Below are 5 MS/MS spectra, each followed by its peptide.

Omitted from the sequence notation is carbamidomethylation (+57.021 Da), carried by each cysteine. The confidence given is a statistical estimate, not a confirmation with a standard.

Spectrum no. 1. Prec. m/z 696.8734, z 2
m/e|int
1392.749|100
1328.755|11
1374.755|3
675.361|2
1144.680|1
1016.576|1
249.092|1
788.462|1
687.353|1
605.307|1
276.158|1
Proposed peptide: TM(+15.99)KDILGDKVEK, 90%
Mass error: -0.6 ppm
Backbone bonds with an ion: 5 of 11
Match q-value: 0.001
Annotated peaks: 1392.749 precursor, 675.361 y6, 1144.680 y10, 1016.576 y9, 249.092 b2, 788.462 y7, 605.307 b5, 276.158 y2

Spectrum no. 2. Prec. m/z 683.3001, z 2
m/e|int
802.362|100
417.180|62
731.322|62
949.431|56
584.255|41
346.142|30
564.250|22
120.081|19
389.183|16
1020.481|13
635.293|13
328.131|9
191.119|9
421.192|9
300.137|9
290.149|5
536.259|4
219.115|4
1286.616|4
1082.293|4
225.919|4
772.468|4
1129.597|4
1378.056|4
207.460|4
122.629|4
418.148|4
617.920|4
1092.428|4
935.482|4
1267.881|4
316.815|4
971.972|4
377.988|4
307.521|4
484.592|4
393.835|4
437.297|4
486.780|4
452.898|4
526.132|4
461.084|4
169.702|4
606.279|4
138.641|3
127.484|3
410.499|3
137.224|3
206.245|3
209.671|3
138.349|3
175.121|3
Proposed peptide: (-17.03)-QSFAFAFYMDR, 99%
Mass error: -0.2 ppm
Backbone bonds with an ion: 8 of 10
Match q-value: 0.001
Annotated peaks: 802.362 y6, 417.180 b4, 731.322 y5, 949.431 y7, 584.255 y4, 346.142 b3, 564.250 b5, 120.081 imm F, 389.183 a4, 635.293 b6, 328.131 b3-H2O, 191.119 FA-CO internal, 421.192 y3, 290.149 y2, 536.259 a5, 219.115 FA internal, 175.121 y1

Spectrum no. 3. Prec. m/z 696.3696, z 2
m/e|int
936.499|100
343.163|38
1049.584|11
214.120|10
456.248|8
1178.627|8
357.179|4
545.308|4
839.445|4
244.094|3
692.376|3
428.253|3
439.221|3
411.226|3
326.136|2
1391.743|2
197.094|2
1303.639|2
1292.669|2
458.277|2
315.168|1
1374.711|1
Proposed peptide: VNELPFFSSPVR, 99%
Mass error: +0.1 ppm
Backbone bonds with an ion: 8 of 11
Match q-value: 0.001
Annotated peaks: 936.499 y8, 343.163 b3, 1049.584 y9, 214.120 b2, 456.248 b4, 1178.627 y10, 357.179 NEL internal, 545.308 y5, 839.445 y7, 244.094 NE internal, 692.376 y6, 428.253 a4, 439.221 b4-NH3, 326.136 b3-NH3, 1391.743 precursor, 197.094 b2-NH3, 1292.669 y11, 458.277 y4, 315.168 a3

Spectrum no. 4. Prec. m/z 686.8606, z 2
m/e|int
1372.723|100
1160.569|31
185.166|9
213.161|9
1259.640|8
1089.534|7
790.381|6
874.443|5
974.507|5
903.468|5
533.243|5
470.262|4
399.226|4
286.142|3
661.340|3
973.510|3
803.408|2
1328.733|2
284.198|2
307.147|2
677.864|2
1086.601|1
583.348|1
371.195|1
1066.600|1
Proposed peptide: IVADAIEKPECK, 99%
Mass error: -0.1 ppm
Backbone bonds with an ion: 9 of 11
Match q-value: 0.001
Annotated peaks: 1372.723 precursor, 1160.569 y10, 185.166 a2, 213.161 b2, 1259.640 y11, 1089.534 y9, 790.381 y6, 974.507 y8, 903.468 y7, 533.243 y4, 470.262 b5, 399.226 b4, 286.142 VAD internal, 661.340 y5, 284.198 b3, 307.147 y2, 677.864 precursor-H2O++, 583.348 b6, 371.195 ADAI internal

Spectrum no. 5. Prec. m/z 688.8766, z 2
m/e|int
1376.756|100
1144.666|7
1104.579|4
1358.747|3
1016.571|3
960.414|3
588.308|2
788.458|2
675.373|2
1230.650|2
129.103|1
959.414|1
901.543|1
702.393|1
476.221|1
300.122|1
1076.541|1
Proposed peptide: TMKDILGDKVEK, 90%
Mass error: +0.4 ppm
Backbone bonds with an ion: 6 of 11
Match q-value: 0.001
Annotated peaks: 1376.756 precursor, 1144.666 y10, 1016.571 y9, 788.458 y7, 675.373 y6, 1230.650 b11, 129.103 y1-H2O, 901.543 y8, 702.393 b6, 476.221 b4

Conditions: Sample species: Diplonema papillatum. The sample: strain: ATCC 50162; material: cells; medium: ocean salt medium with 1% horse serum and 0.04% yeast extract; time: late exponential phase. Enzymatic digestion was performed using trypsin. Analysis was carried out on LTQ Orbitrap Elite. Peaks come from MaxQuant's processed lists, in which most multiply charged fragments are given as 1+.